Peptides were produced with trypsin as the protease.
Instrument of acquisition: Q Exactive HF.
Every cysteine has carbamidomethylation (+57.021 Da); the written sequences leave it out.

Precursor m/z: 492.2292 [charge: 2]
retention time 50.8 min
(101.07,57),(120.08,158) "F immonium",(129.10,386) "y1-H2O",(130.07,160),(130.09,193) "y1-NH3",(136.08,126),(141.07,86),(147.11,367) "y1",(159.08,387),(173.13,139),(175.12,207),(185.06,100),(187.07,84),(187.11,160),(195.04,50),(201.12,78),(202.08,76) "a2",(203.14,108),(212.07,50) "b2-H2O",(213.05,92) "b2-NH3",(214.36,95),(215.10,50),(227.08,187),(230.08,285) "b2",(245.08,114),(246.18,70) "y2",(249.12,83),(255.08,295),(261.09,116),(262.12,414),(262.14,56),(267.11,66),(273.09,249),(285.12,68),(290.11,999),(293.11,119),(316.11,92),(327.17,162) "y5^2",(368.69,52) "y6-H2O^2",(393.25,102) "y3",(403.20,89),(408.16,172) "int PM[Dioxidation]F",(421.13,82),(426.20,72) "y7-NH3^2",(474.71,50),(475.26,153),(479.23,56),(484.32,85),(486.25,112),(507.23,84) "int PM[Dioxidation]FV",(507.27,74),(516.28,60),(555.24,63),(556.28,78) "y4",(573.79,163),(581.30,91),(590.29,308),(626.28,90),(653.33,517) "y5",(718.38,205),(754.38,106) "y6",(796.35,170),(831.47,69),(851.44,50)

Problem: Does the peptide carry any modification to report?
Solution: Modified: yes (dioxidation on M5).

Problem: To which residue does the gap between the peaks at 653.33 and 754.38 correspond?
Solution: The gap equals 101.05 and corresponds to threonine (T), which has a residue mass of 101.05.

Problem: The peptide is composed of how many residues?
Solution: Peptide length = 8 residues.

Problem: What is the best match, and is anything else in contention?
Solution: DNTPM[Dioxidation]FVK - 90%

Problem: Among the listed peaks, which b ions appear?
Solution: b2.